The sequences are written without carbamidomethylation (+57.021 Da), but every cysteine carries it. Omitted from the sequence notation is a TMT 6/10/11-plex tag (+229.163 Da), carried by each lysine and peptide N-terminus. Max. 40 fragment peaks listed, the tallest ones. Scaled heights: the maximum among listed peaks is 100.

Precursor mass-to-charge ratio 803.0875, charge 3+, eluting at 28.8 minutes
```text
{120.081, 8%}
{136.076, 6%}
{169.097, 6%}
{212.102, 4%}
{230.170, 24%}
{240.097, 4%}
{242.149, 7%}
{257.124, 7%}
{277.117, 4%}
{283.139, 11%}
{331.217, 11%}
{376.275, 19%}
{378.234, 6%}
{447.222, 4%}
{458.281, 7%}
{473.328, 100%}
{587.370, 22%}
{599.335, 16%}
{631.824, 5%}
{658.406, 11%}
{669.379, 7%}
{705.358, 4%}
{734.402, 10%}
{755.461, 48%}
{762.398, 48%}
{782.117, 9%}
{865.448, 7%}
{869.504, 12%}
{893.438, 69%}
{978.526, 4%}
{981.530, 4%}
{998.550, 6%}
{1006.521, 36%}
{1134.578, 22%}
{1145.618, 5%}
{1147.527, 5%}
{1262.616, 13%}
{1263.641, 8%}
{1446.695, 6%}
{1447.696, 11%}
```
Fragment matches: y1 at 376.275 | y2 at 473.328 | y3 at 587.370 | y4 at 658.406 | y5 at 755.461 | y5^2 at 378.234 | y6 at 869.504 | y7 at 998.550 | y8 at 1145.618 | b1 at 331.217 | b4 at 599.335 | b5 at 762.398 | b6 at 893.438 | b7 at 1006.521 | b8 at 1134.578 | a5 at 734.402 | a6 at 865.448 | a7 at 978.526 | PA internal at 169.097 | PN internal at 212.102 | LQ internal at 242.149 | QQ internal at 257.124 | FE internal at 277.117 | NPA internal at 283.139 | Imm-F at 120.081 | Imm-Y at 136.076 | tag ion at 230.170
Hits:
1) TPNGYMLQQFENPANPK 99%
Modified residues: only the fixed ones | Formula: C102[13C]8H169N25[15N]2O31S | Calculated mass: 2406.2408 Da | Cleavages seen: 14 of 16 | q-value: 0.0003 | Measured neutral mass: 2406.241 Da | Order not shown by the fragments: P2-G4

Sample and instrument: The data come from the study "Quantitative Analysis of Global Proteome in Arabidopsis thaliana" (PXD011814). The biological source of the sample is Arabidopsis thaliana. Digestion enzyme: trypsin. Mass spectrometer Q Exactive, fragmentation HCD.